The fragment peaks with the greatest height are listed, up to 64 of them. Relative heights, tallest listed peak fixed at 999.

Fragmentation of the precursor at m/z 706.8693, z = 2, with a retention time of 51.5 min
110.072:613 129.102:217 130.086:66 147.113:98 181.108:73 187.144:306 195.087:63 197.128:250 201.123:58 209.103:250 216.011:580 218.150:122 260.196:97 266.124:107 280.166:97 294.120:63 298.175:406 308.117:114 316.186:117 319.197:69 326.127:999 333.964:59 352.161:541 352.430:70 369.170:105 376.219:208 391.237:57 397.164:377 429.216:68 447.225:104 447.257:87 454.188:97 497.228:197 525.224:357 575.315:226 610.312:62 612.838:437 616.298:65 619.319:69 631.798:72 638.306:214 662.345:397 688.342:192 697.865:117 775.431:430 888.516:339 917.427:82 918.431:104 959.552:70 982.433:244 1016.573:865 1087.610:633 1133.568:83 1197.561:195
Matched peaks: b3 at 326.127, y12 at 1016.573, y13 at 1087.610, imm H at 110.072, y14++ at 612.838, y9 at 775.431, y8 at 662.345, b4 at 397.164, b6 at 525.224, y10 at 888.516, int HA at 209.103, y7 at 575.315, y1-H2O at 129.102, b7 at 638.306, y4 at 376.219, a6 at 497.228, y2 at 218.150, parent-H2O++ at 697.865, b3-H2O at 308.117, int GHA at 266.124, a4 at 369.170, y1 at 147.113, b5 at 454.188, y5 at 447.257, int HA-CO at 181.108, y11 at 959.552, y3 at 319.197, y1-NH3 at 130.086, int GH at 195.087, a7 at 610.312, y2-NH3 at 201.123
Best candidate: MGHAGAIISGAAGTAK 0.99
Elemental formula: C59H101N19O19S
Mass error: -0.1 ppm
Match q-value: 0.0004
Order not shown by the fragments: M1-G2, G10-A11

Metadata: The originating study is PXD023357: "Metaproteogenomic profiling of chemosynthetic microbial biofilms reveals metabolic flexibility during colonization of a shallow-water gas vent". Conditions of this sample: organism: microbial mat metagenome (Epsilon- and Gammaproteobacteria); material: filamentous microbial biofilm; setting: shallow-water marine gas vent, about 3 m depth; extract: total protein, Laemmli buffer and urea, in-gel trypsin digest; method: label-free nanoLC-MS/MS, C18, Q Exactive HF, data-dependent acquisition. Peptides were produced with trypsin as the protease.